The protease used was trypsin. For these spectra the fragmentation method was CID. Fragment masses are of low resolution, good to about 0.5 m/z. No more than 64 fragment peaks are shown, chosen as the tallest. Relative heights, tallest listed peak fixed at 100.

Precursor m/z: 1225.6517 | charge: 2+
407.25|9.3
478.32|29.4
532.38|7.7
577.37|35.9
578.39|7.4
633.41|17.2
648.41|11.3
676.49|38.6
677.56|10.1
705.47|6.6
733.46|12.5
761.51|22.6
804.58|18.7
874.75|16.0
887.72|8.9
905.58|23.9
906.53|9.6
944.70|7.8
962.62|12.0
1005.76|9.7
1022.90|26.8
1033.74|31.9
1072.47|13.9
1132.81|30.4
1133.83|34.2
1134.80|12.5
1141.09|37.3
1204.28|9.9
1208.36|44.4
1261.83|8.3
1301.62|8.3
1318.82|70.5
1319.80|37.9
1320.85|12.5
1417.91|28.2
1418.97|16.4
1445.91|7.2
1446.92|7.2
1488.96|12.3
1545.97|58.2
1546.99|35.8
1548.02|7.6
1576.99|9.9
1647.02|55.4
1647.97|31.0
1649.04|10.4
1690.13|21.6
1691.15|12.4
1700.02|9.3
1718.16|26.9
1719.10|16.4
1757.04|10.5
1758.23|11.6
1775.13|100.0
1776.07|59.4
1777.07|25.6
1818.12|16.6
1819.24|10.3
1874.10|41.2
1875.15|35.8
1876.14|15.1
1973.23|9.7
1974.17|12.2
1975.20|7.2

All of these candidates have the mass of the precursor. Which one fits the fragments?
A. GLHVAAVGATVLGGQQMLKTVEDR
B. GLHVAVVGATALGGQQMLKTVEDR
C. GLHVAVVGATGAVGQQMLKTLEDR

C fits best. How many b and y ions does each candidate match? 8 for A, 17 for B and 34 for C.

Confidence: very strong, 99%
Identified fragments: y17 (1775.13), y11 (1318.82), y17 iso1 (1776.07), y14 (1545.97), y15 (1647.02), y18 (1874.10), b7 (676.49), y11 iso1 (1319.80), y22++ (1141.09), b6 (577.37), y14 iso1 (1546.99), y18 iso1 (1875.15), y9 (1133.83), b12 (1033.74), y15 iso1 (1647.97), b13 (1132.81), b5 (478.32), y12 (1417.91), y16 (1718.16), y20++ (1022.90), b10 (905.58), y6 (761.51), b18 (1690.13), b9 (804.58), y5 (633.41), b19 (1818.12), y16 iso1 (1719.10), y12 iso1 (1418.97), y7 (874.75), y21++ or b22-H2O++ (1072.47), b8 (733.46), y9 iso1 (1134.80), b18 iso1 (1691.15), y13 (1488.96), y19 iso1 (1974.17), b11 (962.62), y17-H2O iso1 (1758.23), y17-H2O (1757.04), b19 iso1 (1819.24), b7 iso1 (677.56), b17 (1576.99), y19 (1973.23), y8 (1005.76), b10 iso1 (906.53), b4 (407.25), y16-H2O (1700.02), b10-H2O (887.72), y10 (1261.83), b11-H2O (944.70), y4 (532.38), b6 iso1 (578.39), b16 (1445.91), b16 iso1 (1446.92), a8 (705.47)